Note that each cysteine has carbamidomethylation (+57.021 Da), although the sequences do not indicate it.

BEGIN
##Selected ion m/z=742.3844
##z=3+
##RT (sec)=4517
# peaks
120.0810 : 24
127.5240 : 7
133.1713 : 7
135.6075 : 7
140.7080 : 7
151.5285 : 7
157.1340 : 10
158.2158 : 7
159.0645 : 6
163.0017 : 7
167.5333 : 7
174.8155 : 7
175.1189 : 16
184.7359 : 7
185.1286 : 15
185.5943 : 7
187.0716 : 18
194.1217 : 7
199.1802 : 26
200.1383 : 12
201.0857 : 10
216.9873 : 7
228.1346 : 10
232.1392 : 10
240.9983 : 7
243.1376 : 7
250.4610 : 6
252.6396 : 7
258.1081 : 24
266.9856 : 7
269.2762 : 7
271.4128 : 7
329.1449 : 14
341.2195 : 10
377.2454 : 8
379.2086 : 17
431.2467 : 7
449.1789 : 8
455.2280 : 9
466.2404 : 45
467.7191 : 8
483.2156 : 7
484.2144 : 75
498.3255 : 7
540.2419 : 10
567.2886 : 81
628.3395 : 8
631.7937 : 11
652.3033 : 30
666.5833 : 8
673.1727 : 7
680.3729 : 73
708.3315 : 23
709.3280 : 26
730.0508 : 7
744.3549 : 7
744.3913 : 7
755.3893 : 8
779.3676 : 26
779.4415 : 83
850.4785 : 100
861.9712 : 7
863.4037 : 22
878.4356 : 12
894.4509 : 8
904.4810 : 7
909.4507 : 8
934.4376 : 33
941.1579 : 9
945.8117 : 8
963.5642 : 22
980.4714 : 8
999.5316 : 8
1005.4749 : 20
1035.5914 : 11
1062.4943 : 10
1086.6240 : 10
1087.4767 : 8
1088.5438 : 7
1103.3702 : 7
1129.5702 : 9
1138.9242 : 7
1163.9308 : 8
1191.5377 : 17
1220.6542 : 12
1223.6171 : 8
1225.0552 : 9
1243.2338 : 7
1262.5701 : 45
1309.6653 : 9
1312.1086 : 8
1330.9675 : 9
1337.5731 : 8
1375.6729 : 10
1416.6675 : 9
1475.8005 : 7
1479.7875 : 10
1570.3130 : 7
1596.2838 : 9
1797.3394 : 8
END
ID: PGSGGQPAGPGAAGEALAVLTSFGR, 0.99
PTMs: none
Elemental formula: C96H153N29O32
Monoisotopic mass: 2224.1236 Da
Bonds covered: 17 of 24
From protein: Extended synaptotagmin-1 (ESYT1, Q9BSJ8)
Location: 36-60
Taxon: Homo sapiens
Residues whose order the peaks leave open: P1-Q6, P7-A8, P10-G11
Identified fragments: 120.08 is immonium F, 157.13 is AL-CO internal, 175.12 is y1, 185.13 is AL internal, 187.07 is GE internal, 201.09 is EA internal, 232.14 is y2, 258.11 is AGE internal, 329.14 is AAGE internal, 379.21 is y3, 466.24 is y4, 484.21 is b6, 567.29 is y5, 652.30 is b8, 680.37 is y6, 709.33 is b9, 779.44 is y7, 850.48 is y8, 863.40 is b11, 934.44 is b12, 963.56 is y9, 1005.47 is b13, 1062.49 is b14, 1191.54 is b15, 1220.65 is y12, 1262.57 is b16

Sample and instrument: This one is from Homo sapiens. The sample: clinical group: histologically normal; time: adult; material: CD4+ T cells; extract: SDS-PAGE gel protein fractionation; method: gel fractionation, LTQ Orbitrap Velos; fraction: 36. Spectra were acquired by HCD fragmentation.